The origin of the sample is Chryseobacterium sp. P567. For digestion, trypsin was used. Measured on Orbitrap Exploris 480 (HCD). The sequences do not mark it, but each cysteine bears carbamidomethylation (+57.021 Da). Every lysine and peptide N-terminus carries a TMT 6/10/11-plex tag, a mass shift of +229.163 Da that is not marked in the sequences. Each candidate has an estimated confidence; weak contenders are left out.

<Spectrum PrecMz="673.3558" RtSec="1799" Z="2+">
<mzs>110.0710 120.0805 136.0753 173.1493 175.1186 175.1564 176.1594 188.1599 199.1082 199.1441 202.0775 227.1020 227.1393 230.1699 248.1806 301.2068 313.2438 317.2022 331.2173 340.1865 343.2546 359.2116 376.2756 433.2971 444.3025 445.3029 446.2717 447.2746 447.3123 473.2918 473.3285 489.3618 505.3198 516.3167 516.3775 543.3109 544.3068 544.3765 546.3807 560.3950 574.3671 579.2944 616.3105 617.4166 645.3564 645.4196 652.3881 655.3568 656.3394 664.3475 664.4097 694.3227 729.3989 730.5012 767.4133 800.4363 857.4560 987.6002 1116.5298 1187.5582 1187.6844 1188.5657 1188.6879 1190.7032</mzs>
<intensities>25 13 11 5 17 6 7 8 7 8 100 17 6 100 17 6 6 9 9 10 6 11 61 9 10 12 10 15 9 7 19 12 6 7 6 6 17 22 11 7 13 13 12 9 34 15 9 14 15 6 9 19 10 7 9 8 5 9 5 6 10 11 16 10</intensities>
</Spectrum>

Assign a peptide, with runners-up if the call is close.
SFDDFEK (0.95)

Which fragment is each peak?
mz,ion
376.2756,y1
505.3198,y2
652.3881,y3
767.4133,y4
317.2022,b1
579.2944,b3
694.3227,b4
664.3475,precursor-H2O++
120.0805,Imm-F
230.1699,tag ion

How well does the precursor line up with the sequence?
From the calculated m/z, 673.3556, an error of +0.2 ppm follows.

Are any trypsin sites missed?
Count: 0.

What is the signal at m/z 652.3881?
m/z 652.3881, ion y3, the last 3 residues (FEK), charge 1+.

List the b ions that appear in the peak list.
b1, b3 and b4.